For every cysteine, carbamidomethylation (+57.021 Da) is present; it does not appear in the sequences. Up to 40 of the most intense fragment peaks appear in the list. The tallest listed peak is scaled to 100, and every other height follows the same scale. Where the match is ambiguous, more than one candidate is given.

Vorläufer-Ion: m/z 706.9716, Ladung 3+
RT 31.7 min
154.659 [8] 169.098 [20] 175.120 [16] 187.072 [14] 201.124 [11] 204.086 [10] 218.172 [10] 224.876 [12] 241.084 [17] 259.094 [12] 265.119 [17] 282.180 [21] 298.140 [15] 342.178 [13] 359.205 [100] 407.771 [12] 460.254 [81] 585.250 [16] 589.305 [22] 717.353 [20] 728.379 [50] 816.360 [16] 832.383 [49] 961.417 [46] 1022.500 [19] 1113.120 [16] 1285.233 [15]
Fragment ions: 169.098 = int(PA), 175.120 = y1+, 187.072 = int(EG), 201.124 = b2+, 241.084 = int(EE-H2O), 259.094 = int(EE), 298.140 = int(Q(deam)PA), 342.178 = y3-NH3+, 359.205 = y3+, 460.254 = y4+, 585.250 = b6-H2O+, 589.305 = y5+, 717.353 = y6+, 832.383 = y7+, 961.417 = y8+
Ranking:
1) LSEGSQ(deam)PAEEEEDQETPSR (0.85)
Calculated monoisotopic mass: 2117.8873 Da | Precursor error: +2.7 ppm | Bond coverage: 8 of 18 | Taxon: Homo sapiens | Observed mass: 2117.893 Da | Residues the ladder does not order: L1-S2, E3-E11, P17-S18

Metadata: Source species: Homo sapiens. Conditions of this sample: material: cultured colon cancer cells; method: Q Exactive LC-MS/MS. The protease here was trypsin. Precursors were fragmented using HCD.